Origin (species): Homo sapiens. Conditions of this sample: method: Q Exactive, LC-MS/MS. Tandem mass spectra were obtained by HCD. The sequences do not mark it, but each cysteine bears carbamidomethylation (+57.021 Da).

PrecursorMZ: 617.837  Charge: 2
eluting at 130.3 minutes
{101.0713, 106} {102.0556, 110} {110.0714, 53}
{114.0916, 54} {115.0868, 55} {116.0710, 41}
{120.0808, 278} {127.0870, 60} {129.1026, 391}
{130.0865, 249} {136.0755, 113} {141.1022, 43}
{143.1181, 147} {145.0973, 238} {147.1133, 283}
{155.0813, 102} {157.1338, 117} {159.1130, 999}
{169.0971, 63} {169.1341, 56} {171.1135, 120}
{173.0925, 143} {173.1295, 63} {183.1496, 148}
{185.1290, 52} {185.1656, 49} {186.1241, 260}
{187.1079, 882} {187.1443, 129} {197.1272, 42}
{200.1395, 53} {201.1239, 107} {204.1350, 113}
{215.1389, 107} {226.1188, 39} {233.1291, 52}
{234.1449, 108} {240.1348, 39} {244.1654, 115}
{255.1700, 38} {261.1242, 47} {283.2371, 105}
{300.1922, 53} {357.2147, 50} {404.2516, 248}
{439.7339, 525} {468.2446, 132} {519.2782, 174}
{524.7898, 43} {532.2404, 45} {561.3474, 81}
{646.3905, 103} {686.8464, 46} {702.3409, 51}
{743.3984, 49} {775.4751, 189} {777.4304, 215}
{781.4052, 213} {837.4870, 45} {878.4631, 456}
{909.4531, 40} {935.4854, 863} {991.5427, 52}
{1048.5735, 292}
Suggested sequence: SVLGPYVDGLSK, very strong, 99%
Chemical formula: C56H91N13O18
Monoisotopic mass: 1233.6605 Da
Matched intensity: 67%
Bonds covered: 8 of 11
Protein: Kinesin-like protein KIF13B (KIF13B, Q9NQT8)
Organism: Homo sapiens
Order not fixed by the main ion series: S1-V2, Y6-V7, G9-L10
Fragment matches: internal GP-CO 127.0870; y1-H2O 129.1026; y1-NH3 130.0865; imm Y 136.0755; internal LG-CO 143.1181; y1 147.1133; internal GP 155.0813; a2 159.1130; b2-H2O 169.0971; internal LG 171.1135; internal LS-CO 173.1295; b2 187.1079; internal LS 201.1239; internal PY-CO 233.1291; y2 234.1449; internal PY 261.1242; b3 300.1922; b4 357.2147; y4 404.2516; y8^2 439.7339; y9^2 468.2446; y5 519.2782; y10^2 524.7898; internal PYVDG 532.2404; y7 781.4052; y8 878.4631; y9 935.4854; y10 1048.5735